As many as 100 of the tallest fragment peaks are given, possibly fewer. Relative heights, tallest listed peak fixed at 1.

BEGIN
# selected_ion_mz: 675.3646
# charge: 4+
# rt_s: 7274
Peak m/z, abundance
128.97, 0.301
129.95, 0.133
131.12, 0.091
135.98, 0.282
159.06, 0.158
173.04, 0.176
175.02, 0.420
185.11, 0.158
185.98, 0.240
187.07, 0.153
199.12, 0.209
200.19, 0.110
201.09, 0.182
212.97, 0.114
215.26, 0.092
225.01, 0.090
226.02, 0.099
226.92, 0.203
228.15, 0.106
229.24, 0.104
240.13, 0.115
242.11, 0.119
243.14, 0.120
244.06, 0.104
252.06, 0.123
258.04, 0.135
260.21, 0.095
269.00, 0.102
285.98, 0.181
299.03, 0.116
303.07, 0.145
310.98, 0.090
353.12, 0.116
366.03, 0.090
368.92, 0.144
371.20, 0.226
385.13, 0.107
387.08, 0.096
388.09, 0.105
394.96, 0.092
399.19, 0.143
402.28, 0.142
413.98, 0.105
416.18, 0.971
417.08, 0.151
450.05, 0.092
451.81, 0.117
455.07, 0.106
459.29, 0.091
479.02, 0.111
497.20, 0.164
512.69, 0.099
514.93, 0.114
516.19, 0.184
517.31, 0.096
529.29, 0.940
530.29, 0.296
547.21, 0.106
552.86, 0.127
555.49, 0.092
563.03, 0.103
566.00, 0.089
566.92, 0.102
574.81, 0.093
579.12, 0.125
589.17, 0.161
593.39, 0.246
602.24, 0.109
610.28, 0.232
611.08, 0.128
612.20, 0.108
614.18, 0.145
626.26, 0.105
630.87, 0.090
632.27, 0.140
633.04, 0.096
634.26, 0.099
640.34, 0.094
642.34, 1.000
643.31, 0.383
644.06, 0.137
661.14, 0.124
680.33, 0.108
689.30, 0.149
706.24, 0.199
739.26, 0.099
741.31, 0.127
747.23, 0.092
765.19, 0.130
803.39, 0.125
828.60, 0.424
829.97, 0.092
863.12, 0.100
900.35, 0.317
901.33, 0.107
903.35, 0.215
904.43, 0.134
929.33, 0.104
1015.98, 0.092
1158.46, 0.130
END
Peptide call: EKEQIYSSLDYGKDLTSVLILQR [0.99]
Mods: none
Calculated mass: 2697.4225 Da
Precursor error: +2.5 ppm
Bonds covered: 8 of 22
Source protein: Spectrin beta chain, erythrocytic (SPTB, P11277)
Protein positions: 655-677
Protein's organism: Homo sapiens
Observed mass: 2697.429 Da
Order not fixed by the main ion series: E1-K2, Q4-T16, S17-V18
Ions assigned: Y immonium (135.98), y1+ (175.02), b2+ (258.04), y2+ (303.07), b3+ (387.08), y3-NH3+ (399.19), y3+ (416.18), y3+ isotope (417.08), b4-H2O+ (497.20), y4+ (529.29), y4+ isotope (530.29), b5-H2O+ (610.28), y5+ (642.34), y7+ (828.60)

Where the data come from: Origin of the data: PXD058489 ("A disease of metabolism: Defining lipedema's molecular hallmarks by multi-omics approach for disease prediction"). Organism(s): Homo sapiens. Recorded for this sample: run type: fraction series; material: subcutaneous adipose tissue; fraction: gel slice 1. Digestion was done with trypsin. The experiment used Orbitrap Fusion Lumos as its mass spectrometer. Fragment tolerance: 0.5 m/z.